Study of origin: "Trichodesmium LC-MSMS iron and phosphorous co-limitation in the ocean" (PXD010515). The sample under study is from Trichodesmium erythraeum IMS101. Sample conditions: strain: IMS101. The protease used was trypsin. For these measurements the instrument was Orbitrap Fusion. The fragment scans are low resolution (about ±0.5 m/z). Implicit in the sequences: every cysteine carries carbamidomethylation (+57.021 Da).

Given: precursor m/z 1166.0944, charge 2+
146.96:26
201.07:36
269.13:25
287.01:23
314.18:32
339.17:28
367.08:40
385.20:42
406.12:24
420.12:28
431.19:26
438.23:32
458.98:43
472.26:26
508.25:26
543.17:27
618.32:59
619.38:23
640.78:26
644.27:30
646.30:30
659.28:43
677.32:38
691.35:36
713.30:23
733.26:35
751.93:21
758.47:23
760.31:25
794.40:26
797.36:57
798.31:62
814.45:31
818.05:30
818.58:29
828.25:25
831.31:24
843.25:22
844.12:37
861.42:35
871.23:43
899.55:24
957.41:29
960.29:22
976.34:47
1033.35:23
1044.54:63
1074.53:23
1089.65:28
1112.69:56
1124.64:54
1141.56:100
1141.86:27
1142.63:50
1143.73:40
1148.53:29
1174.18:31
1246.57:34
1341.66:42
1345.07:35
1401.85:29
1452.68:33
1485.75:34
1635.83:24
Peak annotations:
y1	146.96
b2	201.07
b3	314.18
b4-H2O	367.08
b4	385.20
y5-H2O	543.17
y6	618.32
y7 or b7	733.26
b8-H2O	843.25
b8	861.42
y10	1044.54
b10-NH3	1074.53
y11	1141.56
y13	1341.66
Possible peptides:
1) EAIAFSNQETVPVIVDGNKGDK - 99%
Elemental formula: C101H163N27O36 | Monoisotopic mass: 2330.1754 Da | Bonds covered: 9 of 21 | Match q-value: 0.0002 | Protein: Glutathione S-transferase-like (Tery_4017, Q10XI9) | Residues: 46-67 | Protein's organism: Trichodesmium erythraeum | Observed mass: 2330.174 Da